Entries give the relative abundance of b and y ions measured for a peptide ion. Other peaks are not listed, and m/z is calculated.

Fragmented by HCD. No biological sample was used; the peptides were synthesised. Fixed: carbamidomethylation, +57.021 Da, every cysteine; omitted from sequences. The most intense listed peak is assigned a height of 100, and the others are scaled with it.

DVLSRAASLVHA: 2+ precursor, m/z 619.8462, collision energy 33
215.103|5 (b2)
227.114|100 (y2)
326.182|7 (y3)
400.717|2 (b8++)
457.259|2 (b9++)
512.799|2 (y10++)
526.298|1 (y5)
562.333|6 (y11++)
571.320|2 (b5)
575.322|14 (b11++)
668.373|1 (y7)
713.394|2 (b7)
800.426|6 (b8)
913.510|21 (b9)
1012.579|53 (b10)
1024.590|1 (y10)

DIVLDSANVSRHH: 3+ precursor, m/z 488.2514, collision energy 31
156.077|57 (y1)
229.118|89 (b2)
293.136|5 (y2)
328.187|25 (b3)
375.194|4 (y6++)
410.712|6 (y7++)
449.237|4 (y3)
454.228|34 (y8++)
511.742|58 (y9++)
536.269|22 (y4)
568.284|86 (y10++)
617.818|100 (y11++)
635.337|8 (y5)
749.380|13 (y6)
820.417|5 (y7)
907.449|5 (y8)
1022.476|12 (y9)

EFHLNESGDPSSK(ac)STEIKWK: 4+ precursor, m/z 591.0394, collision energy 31
147.113|15 (y1)
333.192|18 (y2)
414.177|15 (b3)
444.910|55 (y11+++)
461.287|13 (y3)
527.261|4 (b4)
574.371|13 (y4)
574.819|18 (y9++)
618.335|23 (y10++)
641.304|5 (b5)
666.862|100 (y11++)
703.414|5 (y5)
724.375|5 (y12++)
752.886|11 (y13++)
770.347|12 (b6)
796.402|7 (y14++)
804.461|10 (y6)
891.493|15 (y7)
1029.427|12 (b9)
1061.599|5 (y8)
1148.631|8 (y9)
1235.663|11 (y10)

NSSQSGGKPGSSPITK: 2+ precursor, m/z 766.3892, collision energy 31
147.113|9 (y1)
202.082|27 (b2)
248.160|32 (y2)
289.114|5 (b3)
417.173|7 (b4)
458.297|23 (y4)
504.205|8 (b5)
545.329|7 (y5)
558.306|6 (y12++)
561.226|3 (b6)
586.271|1 (b13++)
618.248|4 (b7)
622.336|11 (y13++)
642.813|2 (b14++)
665.852|32 (y14++)
689.383|5 (y7)
693.336|1 (b15++)
709.368|19 (y15++)
746.343|11 (b8)
786.436|100 (y8)
843.396|3 (b9)
914.531|7 (y9)
971.552|11 (y10)
1028.573|28 (y11)
1074.481|10 (b12)
1115.605|42 (y12)
1243.664|8 (y13)
1284.618|12 (b14)
1330.696|4 (y14)
1385.666|3 (b15)

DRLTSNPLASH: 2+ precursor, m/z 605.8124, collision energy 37
156.077|100 (y1)
243.109|49 (y2)
272.135|3 (b2)
314.146|17 (y3)
344.175|4 (b6++)
392.701|9 (b7++)
427.230|2 (y4)
449.243|1 (b8++)
486.267|2 (b4)
524.283|6 (y5)
548.299|3 (y10++)
573.299|4 (b5)
687.342|73 (b6)
784.395|4 (b7)
897.479|13 (b8)
968.516|17 (b9)
1055.548|12 (b10)

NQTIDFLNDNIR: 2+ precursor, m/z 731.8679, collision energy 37
175.119|41 (y1)
243.109|100 (b2)
288.203|13 (y2)
344.156|24 (b3)
402.246|84 (y3)
517.273|15 (y4)
631.316|45 (y5)
744.400|45 (y6)
891.468|86 (y7)
946.463|1 (b8)
1006.495|89 (y8)
1119.579|39 (y9)
1220.627|46 (y10)

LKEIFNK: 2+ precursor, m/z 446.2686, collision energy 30
147.113|20 (y1)
242.186|20 (b2)
261.156|31 (y2)
371.229|13 (b3)
389.727|45 (y6++)
408.224|29 (y3)
484.313|3 (b4)
521.308|25 (y4)
631.381|4 (b5)
650.351|100 (y5)
778.446|34 (y6)

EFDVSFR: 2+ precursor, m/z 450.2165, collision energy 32
175.119|22 (y1)
277.118|1 (b2)
322.187|16 (y2)
409.219|100 (y3)
508.288|40 (y4)
623.315|62 (y5)
770.383|4 (y6)

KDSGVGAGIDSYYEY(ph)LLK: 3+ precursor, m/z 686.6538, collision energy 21
147.113|14 (y1)
260.197|4 (y2)
373.281|4 (y3)
393.211|6 (b9++)
450.725|4 (b10++)
454.712|54 (y6++)
487.251|7 (b5)
494.241|17 (b11++)
536.244|25 (y7++)
575.772|18 (b12++)
579.760|17 (y8++)
615.310|12 (b7)
616.311|18 (y4)
637.273|21 (y9++)
657.304|6 (b13++)
672.331|30 (b8)
722.326|10 (y11++)
745.353|43 (y5)
785.415|23 (b9)
786.355|6 (y13++)
843.340|21 (b15++)
899.882|19 (b16++)
908.417|100 (y6)
987.474|28 (b11)
1071.480|14 (y7)
1150.537|21 (b12)
1158.512|11 (y8)
1273.539|29 (y9)

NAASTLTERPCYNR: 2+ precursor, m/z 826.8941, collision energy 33
175.119|67 (y1)
186.087|84 (b2)
257.124|60 (b3)
289.162|7 (y2)
344.156|16 (b4)
445.204|7 (b5)
452.225|10 (y3)
497.730|7 (y7++)
548.254|7 (y8++)
558.288|6 (b6)
604.796|13 (y9++)
655.320|9 (y10++)
698.836|14 (y11++)
709.309|100 (y5)
734.354|20 (y12++)
769.873|13 (y13++)
788.378|10 (b8)
865.410|16 (y6)
944.480|40 (b9)
1095.500|6 (y8)
1478.669|32 (b13)

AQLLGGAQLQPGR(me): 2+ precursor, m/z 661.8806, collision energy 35
189.135|7 (y1)
200.103|99 (b2)
246.156|1 (y2)
313.187|42 (b3)
343.209|39 (y3)
426.271|1 (b4)
471.267|11 (y4)
540.314|3 (b6)
584.352|14 (y5)
611.351|1 (b7)
712.410|12 (y6)
783.447|9 (y7)
840.469|22 (y8)
897.490|100 (y9)
1010.574|46 (y10)
1123.658|24 (y11)

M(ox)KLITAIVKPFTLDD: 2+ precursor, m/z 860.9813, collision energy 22
249.072|4 (y2)
276.138|53 (b2)
362.156|3 (y3)
389.222|73 (b3)
463.203|6 (y4)
502.306|83 (b4)
603.353|28 (b5)
629.883|5 (b11++)
674.391|37 (b6)
680.407|15 (b12++)
707.325|76 (y6)
736.949|55 (b13++)
787.475|52 (b7)
794.463|100 (b14++)
835.420|62 (y7)
886.543|67 (b8)
934.488|50 (y8)
1014.638|40 (b9)
1047.572|39 (y9)
1118.609|36 (y10)
1219.657|74 (y11)
1258.759|8 (b11)
1332.741|40 (y12)
1359.807|3 (b12)
1445.825|26 (y13)

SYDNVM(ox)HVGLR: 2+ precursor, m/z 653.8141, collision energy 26
175.119|21 (y1)
251.103|31 (b2)
288.203|7 (y2)
345.224|80 (y3)
364.697|4 (y6++)
366.130|22 (b3)
414.231|7 (y7++)
444.293|36 (y4)
471.253|70 (y8++)
480.173|22 (b4)
528.766|100 (y9++)
579.241|25 (b5)
581.352|64 (y5)
610.298|25 (y10++)
726.276|9 (b6)
728.387|87 (y6)
827.456|26 (y7)
863.335|18 (b7)
941.499|22 (y8)
962.404|28 (b8)
1019.425|5 (b9)
1056.526|52 (y9)
1132.509|14 (b10)